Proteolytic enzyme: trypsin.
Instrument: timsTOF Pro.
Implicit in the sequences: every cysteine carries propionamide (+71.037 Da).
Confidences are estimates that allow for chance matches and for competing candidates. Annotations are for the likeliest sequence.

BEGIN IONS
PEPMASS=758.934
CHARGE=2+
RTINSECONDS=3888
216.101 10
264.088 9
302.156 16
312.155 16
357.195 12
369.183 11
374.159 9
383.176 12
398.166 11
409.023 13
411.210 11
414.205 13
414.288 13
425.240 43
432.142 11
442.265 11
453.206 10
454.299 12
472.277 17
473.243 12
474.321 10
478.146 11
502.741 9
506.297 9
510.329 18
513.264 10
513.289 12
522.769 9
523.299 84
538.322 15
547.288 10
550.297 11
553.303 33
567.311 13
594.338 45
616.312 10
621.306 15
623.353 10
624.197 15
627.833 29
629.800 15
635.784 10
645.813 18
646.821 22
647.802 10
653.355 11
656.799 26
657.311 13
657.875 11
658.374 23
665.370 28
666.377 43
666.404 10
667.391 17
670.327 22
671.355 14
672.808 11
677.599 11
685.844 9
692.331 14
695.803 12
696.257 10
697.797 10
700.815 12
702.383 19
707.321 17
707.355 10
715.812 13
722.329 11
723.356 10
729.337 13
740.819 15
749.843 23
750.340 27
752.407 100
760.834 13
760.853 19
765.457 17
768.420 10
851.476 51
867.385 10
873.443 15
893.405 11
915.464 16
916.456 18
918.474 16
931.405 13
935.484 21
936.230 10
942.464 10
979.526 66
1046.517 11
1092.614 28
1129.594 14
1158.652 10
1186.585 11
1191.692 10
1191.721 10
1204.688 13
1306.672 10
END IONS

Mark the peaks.
523.30: y5+
594.34: y6+
665.37: y7+
752.41: y8+
851.48: y9+
979.53: y10+
1092.61: y11+
1191.69: y12+
702.38: y14++
425.24: b4+
538.32: b5+
666.38: b6+
765.46: b7+
510.33: a5+
312.16: int(PDV)

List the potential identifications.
{"LPDVLQVSAAPPGPR": "99%"}